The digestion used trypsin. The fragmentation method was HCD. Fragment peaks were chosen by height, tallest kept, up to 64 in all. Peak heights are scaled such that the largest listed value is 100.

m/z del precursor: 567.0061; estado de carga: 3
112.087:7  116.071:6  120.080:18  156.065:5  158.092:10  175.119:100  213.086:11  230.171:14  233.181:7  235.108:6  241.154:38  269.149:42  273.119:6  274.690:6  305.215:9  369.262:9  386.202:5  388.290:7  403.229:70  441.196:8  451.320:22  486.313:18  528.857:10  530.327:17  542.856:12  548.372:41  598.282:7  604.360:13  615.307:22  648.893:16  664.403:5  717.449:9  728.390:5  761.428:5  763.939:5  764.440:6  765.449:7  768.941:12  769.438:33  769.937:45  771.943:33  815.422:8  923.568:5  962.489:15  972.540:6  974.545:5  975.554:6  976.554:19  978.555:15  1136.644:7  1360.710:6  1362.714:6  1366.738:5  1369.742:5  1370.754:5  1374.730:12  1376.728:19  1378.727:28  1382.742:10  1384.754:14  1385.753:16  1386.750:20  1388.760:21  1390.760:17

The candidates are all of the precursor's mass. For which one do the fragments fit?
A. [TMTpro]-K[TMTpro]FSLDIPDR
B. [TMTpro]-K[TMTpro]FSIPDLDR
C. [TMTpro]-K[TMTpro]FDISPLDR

[TMTpro]-K[TMTpro]FSIPDLDR, listed as B.

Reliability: almost certain, 99%
Assigned peaks: 175.119 (y(1)) | 403.229 (y(3)) | 615.307 (y(5)) | 728.390 (y(6)) | 815.422 (y(7)) | 962.489 (y(8)) | 369.262 (b(1)^2) | 486.313 (b(3)^2) | 542.856 (b(4)^2) | 648.893 (b(6)^2) | 158.092 (y(1)-17) | 273.119 (y(2)-17) | 386.202 (y(3)-17) | 598.282 (y(5)-17) | 441.196 (int. PDLD) | 112.087 (R-17 immonium) | 120.080 (F immonium) | 305.215 (tag ion)